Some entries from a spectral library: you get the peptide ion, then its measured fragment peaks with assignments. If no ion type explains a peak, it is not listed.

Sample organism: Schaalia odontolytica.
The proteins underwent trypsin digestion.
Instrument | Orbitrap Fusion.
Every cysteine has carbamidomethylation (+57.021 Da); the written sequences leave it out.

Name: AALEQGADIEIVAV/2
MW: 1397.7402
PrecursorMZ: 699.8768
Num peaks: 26
171.113 12 y(2)-H2O
189.123 18 y(2)
213.160 3 IV internal
215.139 4 LE-CO internal
243.133 6 LE internal
256.165 4 b(3)
258.108 2 EQ internal
357.176 7 GADI internal
358.160 3 DIE internal
371.192 3 LEQ internal
372.152 2 QGAD internal
385.208 4 b(4)
513.264 7 b(5)
570.292 2 b(6)
641.325 6 b(7)
738.339 3 b(8)-H2O
756.351 23 b(8)
851.427 3 b(9)-H2O
852.414 2 b(9)-NH3
869.435 27 b(9)
980.467 4 b(10)-H2O
981.454 3 b(10)-NH3
998.478 100 b(10)
1093.559 2 b(11)-H2O
1094.571 2 b(11)-H2O isotope
1111.562 34 b(11)
Confidence in the match: 99%

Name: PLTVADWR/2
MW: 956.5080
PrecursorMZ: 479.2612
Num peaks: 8
175.119 13 y(1)
183.149 57 a(2)
211.143 25 b(2)
361.197 44 y(2)
547.265 10 y(4)
646.331 22 y(5)
747.374 100 y(6)
860.473 25 y(7)
Confidence in the match: 99%

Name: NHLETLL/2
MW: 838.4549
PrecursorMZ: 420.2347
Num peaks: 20
132.102 53 y(1)
224.114 3 a(2)
235.083 17 b(2)-NH3
245.186 5 y(2)
251.150 4 HL internal
252.109 71 b(2)
347.182 5 b(3)-H2O
348.165 10 b(3)-NH3
362.183 2 HLE-H2O internal
365.193 52 b(3)
380.193 2 HLE internal
466.238 4 a(4)
477.209 9 b(4)-NH3
494.235 49 b(4)
567.291 7 a(5)
577.272 100 b(5)-H2O
595.282 54 b(5)
680.372 7 a(6)
690.357 21 b(6)-H2O
708.368 5 b(6)
Confidence in the match: 95%

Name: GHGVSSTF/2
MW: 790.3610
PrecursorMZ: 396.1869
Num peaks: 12
120.081 100 imm F
166.086 75 y(1)
167.092 6 a(2)
195.087 32 b(2)
252.109 29 b(3)
267.135 7 y(2)
323.183 12 a(4)
351.178 15 b(4)
420.198 11 b(5)-H2O
438.210 14 b(5)
507.228 15 b(6)-H2O
525.247 12 b(6)
Confidence in the match: 99%

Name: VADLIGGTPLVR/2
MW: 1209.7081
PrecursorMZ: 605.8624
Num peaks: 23
143.118 2 a(2)
171.113 3 b(2)
175.119 2 y(1)
201.123 2 DL-CO internal
229.118 2 DL internal
286.139 23 b(3)
300.155 4 ADL internal
342.201 2 DLI internal
371.228 10 a(4)
399.223 10 b(4)
413.238 3 ADLI internal
467.293 3 y(4)-NH3
484.321 7 y(4)
512.308 2 b(5)
585.371 2 y(5)
642.392 13 y(6)
681.404 3 y(7)-H2O
682.393 1 y(7)-NH3
699.414 100 y(7)
812.498 46 y(8)
925.583 8 y(9)
1040.608 14 y(10)
1111.644 2 y(11)
Confidence in the match: 99%